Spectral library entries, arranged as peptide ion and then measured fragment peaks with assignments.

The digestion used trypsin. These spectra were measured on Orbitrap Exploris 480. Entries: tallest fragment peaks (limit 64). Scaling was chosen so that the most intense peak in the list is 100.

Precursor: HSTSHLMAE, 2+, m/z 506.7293
110.07 13 H immonium
120.08 1
129.10 10
130.09 2
136.08 3
147.11 8
148.06 3 y1
169.13 2
175.09 2
175.12 2
180.10 15
186.12 1
195.09 1
197.13 3
203.08 3
219.10 4 y2
225.10 2 b2
228.17 3
244.10 4
246.18 28
247.11 1
262.13 2
266.62 3 b5-18^2
294.18 1
296.20 2
326.15 1 b3
329.22 6
360.19 12
393.22 15
395.17 1 b4-18
399.26 3
413.18 3 b4
415.28 2
442.30 100
447.23 1
488.29 2
514.22 1
521.25 41
522.24 5 a5
526.26 2
532.23 8 b5-18
548.28 2
550.24 45 b5
562.26 3
635.33 7 a6
645.31 6 b6-18
657.30 1
663.32 33 b6
725.32 4
794.36 6 b7
865.40 4 b8
876.39 1
994.46 3
1012.45 4 precursor
Match confidence: 0.99